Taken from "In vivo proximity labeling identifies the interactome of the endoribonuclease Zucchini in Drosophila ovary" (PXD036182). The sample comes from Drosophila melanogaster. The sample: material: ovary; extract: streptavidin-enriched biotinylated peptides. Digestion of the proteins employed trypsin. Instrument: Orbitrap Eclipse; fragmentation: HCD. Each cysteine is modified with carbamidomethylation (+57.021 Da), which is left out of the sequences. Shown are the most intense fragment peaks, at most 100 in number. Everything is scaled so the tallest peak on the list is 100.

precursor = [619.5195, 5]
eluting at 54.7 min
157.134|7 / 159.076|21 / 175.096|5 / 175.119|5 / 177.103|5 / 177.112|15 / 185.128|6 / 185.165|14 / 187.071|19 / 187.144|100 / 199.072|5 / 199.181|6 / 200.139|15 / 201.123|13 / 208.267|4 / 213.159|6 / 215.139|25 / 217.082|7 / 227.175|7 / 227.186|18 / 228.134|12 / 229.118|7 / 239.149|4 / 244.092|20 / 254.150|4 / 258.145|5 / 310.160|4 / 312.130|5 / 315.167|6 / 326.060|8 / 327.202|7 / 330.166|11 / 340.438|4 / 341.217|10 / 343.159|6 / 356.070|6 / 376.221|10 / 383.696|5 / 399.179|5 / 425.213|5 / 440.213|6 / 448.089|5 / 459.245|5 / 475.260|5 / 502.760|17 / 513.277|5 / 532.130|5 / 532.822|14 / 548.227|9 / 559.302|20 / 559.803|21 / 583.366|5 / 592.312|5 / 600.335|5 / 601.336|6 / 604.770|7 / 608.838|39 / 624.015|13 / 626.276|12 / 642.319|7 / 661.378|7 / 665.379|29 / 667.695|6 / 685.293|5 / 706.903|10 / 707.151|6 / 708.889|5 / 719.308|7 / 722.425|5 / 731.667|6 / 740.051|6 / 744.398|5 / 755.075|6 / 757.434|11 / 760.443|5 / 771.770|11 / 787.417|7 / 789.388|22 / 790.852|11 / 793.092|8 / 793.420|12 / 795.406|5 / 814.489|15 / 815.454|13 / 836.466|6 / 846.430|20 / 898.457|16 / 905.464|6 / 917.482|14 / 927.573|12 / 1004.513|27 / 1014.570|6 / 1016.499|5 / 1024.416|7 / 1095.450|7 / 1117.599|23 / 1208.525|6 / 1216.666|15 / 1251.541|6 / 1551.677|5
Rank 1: TIDAGVCNYSRDLDALIVISKFEHTQK - almost certain
Mods: only the fixed ones; Theoretical neutral mass: 3092.5601 Da; Intensity explained: 59%; Backbone bonds with an ion: 16 of 26
Peak identities: int. AL-CO = 157.134; int. DA-CO = 159.076; int. AL = 185.128; int. IV-CO = 185.165; int. DA = 187.071; a2 = 187.144; int. LI-CO = 199.181; int. IS = 201.123; int. IV = 213.159; b2 = 215.139; int. LI = 227.175; int. AGV = 228.134; int. ID = 229.118; int. DAG = 244.092; y2-NH3 = 258.145; b3 = 330.166; int. DAGV = 343.159; y3 = 376.221; b5-H2O = 440.213; y7^2 = 459.245; y8^2 = 502.760; y4 = 513.277; y9^2 = 559.302; y9^2 13C = 559.803; y10^2 = 608.838; y5 = 642.319; y11^2 = 665.379; y19^3 = 755.075; y13^2 = 757.434; y6 = 789.388; b14^2 = 790.852; y20^3 = 793.092; y20^3 13C = 793.420; y21^3 = 846.430; y23^3 = 898.457; y7 = 917.482; y8 = 1004.513; y9 = 1117.599; y10 = 1216.666